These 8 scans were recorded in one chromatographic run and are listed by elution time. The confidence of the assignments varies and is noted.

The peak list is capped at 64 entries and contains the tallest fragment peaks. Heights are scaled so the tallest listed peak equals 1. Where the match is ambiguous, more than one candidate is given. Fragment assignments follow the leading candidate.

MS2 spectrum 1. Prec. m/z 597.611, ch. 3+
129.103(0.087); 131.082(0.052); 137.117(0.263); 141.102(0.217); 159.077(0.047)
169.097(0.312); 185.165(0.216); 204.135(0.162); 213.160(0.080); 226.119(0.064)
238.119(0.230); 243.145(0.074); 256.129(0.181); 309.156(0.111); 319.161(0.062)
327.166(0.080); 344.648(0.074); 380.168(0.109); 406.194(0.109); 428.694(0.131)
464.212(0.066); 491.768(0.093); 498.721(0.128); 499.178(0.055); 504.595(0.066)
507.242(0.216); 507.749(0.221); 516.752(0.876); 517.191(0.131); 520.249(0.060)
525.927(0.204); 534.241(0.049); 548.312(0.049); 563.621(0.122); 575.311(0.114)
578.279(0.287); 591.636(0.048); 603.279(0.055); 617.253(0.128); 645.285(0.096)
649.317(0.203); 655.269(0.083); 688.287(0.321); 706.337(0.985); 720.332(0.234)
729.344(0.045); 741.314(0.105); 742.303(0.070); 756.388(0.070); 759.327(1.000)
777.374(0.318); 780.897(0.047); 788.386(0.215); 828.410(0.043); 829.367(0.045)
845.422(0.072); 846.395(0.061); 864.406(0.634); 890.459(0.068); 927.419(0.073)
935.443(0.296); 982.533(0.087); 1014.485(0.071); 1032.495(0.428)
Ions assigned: 759.327 is b8, 706.337 is y8, 516.752 is y12^2, 864.406 is y10, 1032.495 is y12, 688.287 is b7, 777.374 is y9, 169.097 is int AP, 935.443 is y11, 578.279 is y6, 238.119 is int PAS-18, 507.749 is y12-18^2, 141.102 is int AP-28, 507.242 is y5, 649.317 is y7, 256.129 is int PAS, 204.135 is y2, 428.694 is b9^2, 498.721 is b11-18^2, 617.253 is b6, 406.194 is y4, 380.168 is b8^2, 741.314 is b8-18, 129.103 is y1-18, 327.166 is int APAS, 344.648 is b7^2, 243.145 is b2, 927.419 is b10, 1014.485 is y12-18, 742.303 is b8-17, 464.212 is b10^2, 226.119 is b2-17, 319.161 is y3, 846.395 is y10-18, 131.082 is int AS-28, 534.241 is b12-18^2, 159.077 is int AS
Proposed peptide: NKN[Deamidated]GSDAAPASAGAATSDGK
Confidence in the match: 95%
Molecular formula: C70H115N23O32 | Calculated mass: 1789.8078 Da | Backbone bonds with an ion: 14 of 19 | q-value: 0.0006 | Protein's organism: Drosophila melanogaster

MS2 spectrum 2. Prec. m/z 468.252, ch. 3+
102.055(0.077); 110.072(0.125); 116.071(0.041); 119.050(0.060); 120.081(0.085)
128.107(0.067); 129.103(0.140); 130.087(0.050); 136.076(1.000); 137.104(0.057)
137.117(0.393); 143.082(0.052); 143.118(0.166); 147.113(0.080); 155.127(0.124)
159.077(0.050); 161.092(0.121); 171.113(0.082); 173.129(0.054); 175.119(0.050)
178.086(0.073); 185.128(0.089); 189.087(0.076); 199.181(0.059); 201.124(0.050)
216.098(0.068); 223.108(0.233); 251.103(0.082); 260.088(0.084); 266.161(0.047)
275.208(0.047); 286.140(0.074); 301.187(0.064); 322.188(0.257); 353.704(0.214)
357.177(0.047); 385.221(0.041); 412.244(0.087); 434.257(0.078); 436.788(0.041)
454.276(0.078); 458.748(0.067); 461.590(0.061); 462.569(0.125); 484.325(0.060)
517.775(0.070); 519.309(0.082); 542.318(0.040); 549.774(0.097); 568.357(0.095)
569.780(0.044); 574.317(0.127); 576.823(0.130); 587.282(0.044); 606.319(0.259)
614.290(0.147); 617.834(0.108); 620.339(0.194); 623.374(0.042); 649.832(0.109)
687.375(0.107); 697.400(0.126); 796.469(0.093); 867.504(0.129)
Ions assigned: 136.076 is Imm-Y, 223.108 is a2, 620.339 is y12^2, 129.103 is y1-18, 576.823 is y11^2, 867.504 is y8, 697.400 is y6, 462.569 is precursor-17^3, 110.072 is Imm-H, 568.357 is y5, 796.469 is y7, 260.088 is int SN[Deamidated]G, 519.309 is y10^2, 251.103 is b2, 147.113 is y1, 434.257 is y8^2, 102.055 is Imm-E, 286.140 is int N[Deamidated]GL, 130.087 is y1-17, 275.208 is y2, 357.177 is int N[Deamidated]GLA
Proposed peptide: YSN[Deamidated]GLAVEGVHKK
Confidence in the match: 90%
Molecular formula: C62H99N17O20 | Calculated mass: 1401.7252 Da | Backbone bonds with an ion: 9 of 12

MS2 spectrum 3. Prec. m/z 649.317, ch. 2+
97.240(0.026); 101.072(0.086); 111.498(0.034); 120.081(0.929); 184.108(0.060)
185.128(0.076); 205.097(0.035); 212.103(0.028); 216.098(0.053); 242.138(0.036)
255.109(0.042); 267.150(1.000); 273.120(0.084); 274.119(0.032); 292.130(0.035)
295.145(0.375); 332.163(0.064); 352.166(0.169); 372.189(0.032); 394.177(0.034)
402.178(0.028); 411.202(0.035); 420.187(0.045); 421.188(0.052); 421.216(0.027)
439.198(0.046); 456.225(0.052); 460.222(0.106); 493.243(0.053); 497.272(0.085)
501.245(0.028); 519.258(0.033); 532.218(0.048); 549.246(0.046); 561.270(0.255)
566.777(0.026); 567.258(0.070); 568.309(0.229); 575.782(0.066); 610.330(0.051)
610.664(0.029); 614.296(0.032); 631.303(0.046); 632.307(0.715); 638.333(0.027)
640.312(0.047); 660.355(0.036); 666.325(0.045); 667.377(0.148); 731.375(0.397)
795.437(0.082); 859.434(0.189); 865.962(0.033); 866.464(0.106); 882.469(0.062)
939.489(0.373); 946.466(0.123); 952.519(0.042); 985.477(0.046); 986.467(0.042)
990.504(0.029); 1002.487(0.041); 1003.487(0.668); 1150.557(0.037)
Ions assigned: 267.150 is a2, 120.081 is Imm-F, 632.307 is y5, 1003.487 is y9, 731.375 is y6, 295.145 is b2, 939.489 is y9-64, 561.270 is y4, 568.309 is y5-64, 859.434 is y7, 352.166 is b3, 667.377 is y6-64, 946.466 is y8, 460.222 is y3, 101.072 is Imm-Q, 497.272 is y4-64, 273.120 is int GSQ, 795.437 is y7-64, 185.128 is y1, 567.258 is b5, 575.782 is y10^2, 332.163 is y2, 882.469 is y8-64, 216.098 is int SQ, 493.243 is y9-18^2, 421.188 is b4-18, 640.312 is precursor-18^2, 549.246 is b5-18, 985.477 is y9-18, 439.198 is b4, 420.187 is int FGSQ, 666.325 is b6, 986.467 is y9-17, 255.109 is int GSQ-18, 1150.557 is y10, 205.097 is int FG, 411.202 is a4, 292.130 is int FGS, 372.189 is int GSQV, 614.296 is y5-18, 274.119 is int FGS-18, 421.216 is y7-18^2, 638.333 is a6, 566.777 is y10-18^2
Proposed peptide: FFGSQVATQM[Oxidation]R[Label:13C(6)15N(4)]
Confidence in the match: 99%
Molecular formula: C50[13C]6H86N12[15N]4O17S | Calculated mass: 1296.6160 Da | Backbone bonds with an ion: 10 of 10 | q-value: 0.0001 | Protein's organism: Drosophila melanogaster

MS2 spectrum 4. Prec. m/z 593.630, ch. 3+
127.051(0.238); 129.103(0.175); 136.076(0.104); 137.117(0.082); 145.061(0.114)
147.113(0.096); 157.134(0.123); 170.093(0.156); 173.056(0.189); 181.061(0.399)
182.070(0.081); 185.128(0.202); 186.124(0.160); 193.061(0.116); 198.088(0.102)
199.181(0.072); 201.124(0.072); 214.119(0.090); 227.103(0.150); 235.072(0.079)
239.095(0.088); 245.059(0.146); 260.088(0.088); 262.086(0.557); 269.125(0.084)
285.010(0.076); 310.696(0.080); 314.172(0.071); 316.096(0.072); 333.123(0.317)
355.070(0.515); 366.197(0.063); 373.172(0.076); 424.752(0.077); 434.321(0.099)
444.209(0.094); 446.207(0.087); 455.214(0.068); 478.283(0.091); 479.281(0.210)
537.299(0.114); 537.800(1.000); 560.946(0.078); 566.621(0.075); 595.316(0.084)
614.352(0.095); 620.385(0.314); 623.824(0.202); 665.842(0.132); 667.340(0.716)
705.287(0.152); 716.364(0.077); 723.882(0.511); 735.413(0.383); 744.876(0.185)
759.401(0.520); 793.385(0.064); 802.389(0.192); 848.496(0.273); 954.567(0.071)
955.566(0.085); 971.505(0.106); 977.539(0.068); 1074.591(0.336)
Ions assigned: 537.800 is y9^2, 667.340 is y12^2, 262.086 is b2, 759.401 is y14^2, 723.882 is y13^2, 735.413 is y6, 1074.591 is y9, 333.123 is b3, 620.385 is y5, 848.496 is y7, 127.051 is int SG-18, 623.824 is y11^2, 185.128 is int AL, 173.056 is int GD, 705.287 is b7, 227.103 is int PE, 245.059 is b2-17, 157.134 is int AL-28, 145.061 is int SG, 198.088 is b2-64, 434.321 is y3, 260.088 is int SGD, 446.207 is b4, 595.316 is y10^2, 269.125 is b3-64, 137.117 is y1-18, 310.696 is y5^2, 424.752 is y7^2, 373.172 is int LSGD, 316.096 is b3-17, 201.124 is int LS, 455.214 is int DPEL, 977.539 is y8
Proposed peptide: NM[Oxidation]ALSGDPELDGEIR[Label:13C(6)15N(4)]K[Label:13C(6)15N(2)]
Confidence in the match: 99%
Molecular formula: C60[13C]12H121N15[15N]6O28S | Calculated mass: 1777.8635 Da | Backbone bonds with an ion: 11 of 15 | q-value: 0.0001 | Protein's organism: Drosophila melanogaster

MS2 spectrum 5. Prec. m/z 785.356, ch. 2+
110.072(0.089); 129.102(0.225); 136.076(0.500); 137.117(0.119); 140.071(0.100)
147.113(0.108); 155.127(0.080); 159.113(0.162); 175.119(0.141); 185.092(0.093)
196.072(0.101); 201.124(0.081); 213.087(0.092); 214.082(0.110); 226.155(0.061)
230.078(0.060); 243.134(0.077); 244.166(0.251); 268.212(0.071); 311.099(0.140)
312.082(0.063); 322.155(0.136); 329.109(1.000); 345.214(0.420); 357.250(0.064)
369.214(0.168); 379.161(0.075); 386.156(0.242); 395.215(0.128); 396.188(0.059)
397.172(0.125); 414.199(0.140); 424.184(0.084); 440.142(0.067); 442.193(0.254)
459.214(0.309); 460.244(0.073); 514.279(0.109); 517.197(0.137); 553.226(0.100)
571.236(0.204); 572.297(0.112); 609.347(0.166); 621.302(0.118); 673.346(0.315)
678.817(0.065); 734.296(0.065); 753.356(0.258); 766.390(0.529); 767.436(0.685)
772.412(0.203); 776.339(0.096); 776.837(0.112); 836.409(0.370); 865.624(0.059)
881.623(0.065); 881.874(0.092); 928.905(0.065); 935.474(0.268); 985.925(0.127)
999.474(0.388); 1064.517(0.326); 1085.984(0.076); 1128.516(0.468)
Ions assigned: 329.109 is b3, 136.076 is Imm-Y, 1128.516 is y8, 999.474 is y7, 836.409 is y6, 1064.517 is y8-64, 673.346 is y5, 459.214 is y3, 935.474 is y7-64, 753.356 is precursor-64^2, 442.193 is b4, 571.236 is b5, 772.412 is y6-64, 609.347 is y5-64, 175.119 is y1, 311.099 is b3-18, 414.199 is a4, 322.155 is y2, 395.215 is y3-64, 621.302 is y9^2, 572.297 is y4, 776.837 is precursor-17^2, 214.082 is b2, 196.072 is b2-18, 553.226 is b5-18, 110.072 is Imm-H, 424.184 is b4-18, 243.134 is int IE, 734.296 is b6, 678.817 is y10^2, 312.082 is b3-17, 230.078 is int ND
Proposed peptide: [Acetyl]-GNDIEYYTIHM[Oxidation]R
Confidence in the match: 65%

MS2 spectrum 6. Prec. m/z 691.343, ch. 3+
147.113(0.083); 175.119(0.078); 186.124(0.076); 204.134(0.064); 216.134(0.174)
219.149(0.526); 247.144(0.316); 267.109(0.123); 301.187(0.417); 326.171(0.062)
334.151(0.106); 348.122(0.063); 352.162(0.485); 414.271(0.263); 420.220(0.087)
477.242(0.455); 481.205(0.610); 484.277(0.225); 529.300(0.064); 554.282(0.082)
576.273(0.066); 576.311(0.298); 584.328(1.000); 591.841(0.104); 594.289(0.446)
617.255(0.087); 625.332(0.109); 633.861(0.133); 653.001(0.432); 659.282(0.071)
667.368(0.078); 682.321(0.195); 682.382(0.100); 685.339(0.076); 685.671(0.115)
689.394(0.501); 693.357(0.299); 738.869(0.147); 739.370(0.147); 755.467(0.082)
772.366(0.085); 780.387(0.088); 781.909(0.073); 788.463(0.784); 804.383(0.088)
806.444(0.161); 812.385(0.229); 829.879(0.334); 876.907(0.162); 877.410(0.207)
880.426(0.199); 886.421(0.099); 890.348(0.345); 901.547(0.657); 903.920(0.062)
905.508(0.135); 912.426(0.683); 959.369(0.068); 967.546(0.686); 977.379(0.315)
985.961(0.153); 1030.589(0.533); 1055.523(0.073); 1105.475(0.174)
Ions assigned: 912.426 is y16^2, 219.149 is a2, 247.144 is b2, 812.385 is y14^2, 877.410 is y15^2 13C, 880.426 is y16-64^2, 682.321 is y12^2, 876.907 is y15^2, 985.961 is y17^2, 739.370 is y13^2 13C, 738.869 is y13^2, 804.383 is y7, 780.387 is y14-64^2, 175.119 is y1, 576.273 is y5, 903.920 is y16-17^2
Proposed peptide: VFAEM[Oxidation]ITNTDKLDNASER as its M+2 isotope
Confidence in the match: 90%
Molecular formula: C86H140N24O33S | Calculated mass: 2068.9735 Da | Backbone bonds with an ion: 9 of 17 | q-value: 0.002 | Protein's organism: Drosophila melanogaster

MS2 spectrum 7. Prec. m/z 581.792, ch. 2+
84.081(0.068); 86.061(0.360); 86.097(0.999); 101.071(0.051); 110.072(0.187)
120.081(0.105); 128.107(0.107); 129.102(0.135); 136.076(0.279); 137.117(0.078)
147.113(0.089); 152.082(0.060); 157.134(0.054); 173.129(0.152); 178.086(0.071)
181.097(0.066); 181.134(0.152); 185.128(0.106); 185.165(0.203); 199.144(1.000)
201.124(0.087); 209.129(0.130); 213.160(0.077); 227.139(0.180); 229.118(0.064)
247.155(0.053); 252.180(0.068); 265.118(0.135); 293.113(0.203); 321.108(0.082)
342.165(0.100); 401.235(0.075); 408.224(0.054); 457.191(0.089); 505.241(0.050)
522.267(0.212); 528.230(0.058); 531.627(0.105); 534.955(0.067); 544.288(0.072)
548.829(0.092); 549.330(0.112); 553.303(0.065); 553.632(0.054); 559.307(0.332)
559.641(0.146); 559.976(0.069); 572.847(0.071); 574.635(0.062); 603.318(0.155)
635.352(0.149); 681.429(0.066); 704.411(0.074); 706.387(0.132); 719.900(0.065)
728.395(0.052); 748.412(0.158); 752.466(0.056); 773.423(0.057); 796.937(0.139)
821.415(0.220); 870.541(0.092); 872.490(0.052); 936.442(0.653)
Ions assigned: 199.144 is a2, 86.097 is Imm-L/I, 936.442 is y8, 86.061 is a1, 821.415 is y7, 522.267 is y4, 227.139 is b2, 635.352 is y5, 129.102 is y1-18, 706.387 is y6, 209.129 is b2-18, 185.128 is int AI, 120.081 is Imm-F, 342.165 is b3, 147.113 is y1, 457.191 is b4, 201.124 is int LD-28, 84.081 is Imm-K-17, 229.118 is int LD, 528.230 is b5, 408.224 is y3, 157.134 is int AI-28, 505.241 is y4-17
Proposed peptide: [Acetyl]-ALDDAINNFK
Confidence in the match: 80%

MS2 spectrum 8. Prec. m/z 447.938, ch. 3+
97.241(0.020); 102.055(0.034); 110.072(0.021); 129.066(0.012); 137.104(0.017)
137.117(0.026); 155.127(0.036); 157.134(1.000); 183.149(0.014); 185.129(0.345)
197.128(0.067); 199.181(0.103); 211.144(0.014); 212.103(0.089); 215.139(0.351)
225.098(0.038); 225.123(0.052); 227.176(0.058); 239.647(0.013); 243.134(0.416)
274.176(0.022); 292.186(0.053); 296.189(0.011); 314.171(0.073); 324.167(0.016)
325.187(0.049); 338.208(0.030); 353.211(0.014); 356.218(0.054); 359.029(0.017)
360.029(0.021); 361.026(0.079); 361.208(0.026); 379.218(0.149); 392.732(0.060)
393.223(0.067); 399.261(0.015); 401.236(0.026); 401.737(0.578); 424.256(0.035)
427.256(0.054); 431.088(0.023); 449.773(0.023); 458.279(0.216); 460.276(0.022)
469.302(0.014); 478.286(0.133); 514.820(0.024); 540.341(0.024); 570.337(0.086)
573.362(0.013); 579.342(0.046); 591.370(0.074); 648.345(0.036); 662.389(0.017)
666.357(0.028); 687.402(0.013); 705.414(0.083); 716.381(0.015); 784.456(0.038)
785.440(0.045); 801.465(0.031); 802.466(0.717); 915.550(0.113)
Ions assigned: 157.134 is a2, 802.466 is y7, 401.737 is y7^2, 243.134 is int LE, 215.139 is int LE-28, 185.129 is b2, 458.279 is y8^2, 379.218 is y3, 478.286 is y4, 915.550 is y8, 199.181 is int IL-28, 212.103 is int PN, 570.337 is y10-18^2, 705.414 is y6, 591.370 is y5, 314.171 is b3, 393.223 is y7-17^2, 392.732 is y7-18^2, 227.176 is int IL, 356.218 is int LEI, 427.256 is b4, 292.186 is y2, 225.123 is int LE-18, 325.187 is int LPN, 579.342 is y10^2, 785.440 is y7-17, 225.098 is int SH, 784.456 is y7-18, 648.345 is int PNLVSH, 155.127 is y1, 424.256 is y11^3, 102.055 is Imm-E, 338.208 is int LEI-18, 137.117 is y1-18, 361.208 is y3-18, 514.820 is y9^2, 540.341 is b5, 274.176 is y2-18, 460.276 is y4-18, 110.072 is Imm-H, 324.167 is int VSH, 399.261 is a4, 211.144 is int LP, 469.302 is int LEIL, 353.211 is y6^2, 183.149 is int LP-28, 687.402 is y6-18, 239.647 is y4^2, 573.362 is y5-18, 296.189 is y5^2
Proposed peptide: ALEILPNLVSHK[Label:13C(6)15N(2)]
Confidence in the match: 99%
Molecular formula: C55[13C]6H104N14[15N]2O17 | Calculated mass: 1340.7907 Da | Backbone bonds with an ion: 11 of 11 | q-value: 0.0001 | Protein's organism: Drosophila melanogaster

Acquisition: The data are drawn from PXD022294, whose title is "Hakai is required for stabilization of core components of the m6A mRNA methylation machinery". Origin (species): Drosophila melanogaster. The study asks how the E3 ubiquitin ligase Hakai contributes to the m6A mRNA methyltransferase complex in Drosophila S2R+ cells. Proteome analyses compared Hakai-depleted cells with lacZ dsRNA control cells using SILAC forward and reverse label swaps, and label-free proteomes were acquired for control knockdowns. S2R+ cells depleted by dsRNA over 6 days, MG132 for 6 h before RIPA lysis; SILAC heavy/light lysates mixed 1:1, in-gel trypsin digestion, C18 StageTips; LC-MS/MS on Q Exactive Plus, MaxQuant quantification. Recorded for this sample: strain: S2R+; material: cells; silac mix: Hakai knockdown (heavy) vs lacZ control knockdown (light), forward. For digestion, trypsin was used. Fragmentation by HCD; spectra measured on Q Exactive Plus.